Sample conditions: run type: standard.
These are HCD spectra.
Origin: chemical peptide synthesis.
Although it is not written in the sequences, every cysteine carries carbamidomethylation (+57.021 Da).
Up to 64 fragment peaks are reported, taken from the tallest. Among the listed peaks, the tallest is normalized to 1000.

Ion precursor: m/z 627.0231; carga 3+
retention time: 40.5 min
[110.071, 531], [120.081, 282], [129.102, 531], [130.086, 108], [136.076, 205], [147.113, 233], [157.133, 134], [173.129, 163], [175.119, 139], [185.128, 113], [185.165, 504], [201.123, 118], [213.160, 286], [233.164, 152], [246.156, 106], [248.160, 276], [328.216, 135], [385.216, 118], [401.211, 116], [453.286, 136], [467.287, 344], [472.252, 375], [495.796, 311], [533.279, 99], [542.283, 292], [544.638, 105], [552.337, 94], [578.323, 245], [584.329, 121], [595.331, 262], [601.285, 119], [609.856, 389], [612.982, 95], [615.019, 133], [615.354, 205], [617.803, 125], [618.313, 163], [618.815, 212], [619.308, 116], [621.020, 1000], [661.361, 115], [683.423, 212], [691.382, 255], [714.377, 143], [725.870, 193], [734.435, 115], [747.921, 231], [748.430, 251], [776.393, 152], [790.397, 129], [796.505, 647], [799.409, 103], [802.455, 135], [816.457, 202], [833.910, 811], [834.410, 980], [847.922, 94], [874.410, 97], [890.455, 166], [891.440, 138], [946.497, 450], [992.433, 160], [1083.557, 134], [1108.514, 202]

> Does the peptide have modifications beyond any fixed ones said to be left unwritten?
No, none.

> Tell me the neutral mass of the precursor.
The calculation (m/z − 1.00728) × 3 returns 1878.047 Da.

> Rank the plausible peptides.
SIVRQVLHGLDYLHTK
Match confidence: high, 99%

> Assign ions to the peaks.
y1 = 147.11, y2 = 248.16, y3 = 385.22, y5 = 661.36, y6 = 776.39, y8 = 946.50, y9 = 1083.56, y9(2+) = 542.28, b2 = 201.12, b6 = 683.42, b7 = 796.51, b8(2+) = 467.29, b9(2+) = 495.80, b10(2+) = 552.34, b11(2+) = 609.86, b12(2+) = 691.38, b13(2+) = 747.92, b14(2+) = 816.46, y1-18 = 129.10, y1-17 = 130.09, y9-18(2+) = 533.28, a2 = 173.13, parent-18(3+) = 621.02, immonium H = 110.07, immonium Y = 136.08
Probable second peptide in the scan: VLSETLKSFCLEPEAR, charge 3, m/z 626.99; its peaks: y1 = 175.12, b2 = 213.16, y2 = 246.16, y4 = 472.25, y6 = 714.38, y7 = 874.41, y9 = 1108.51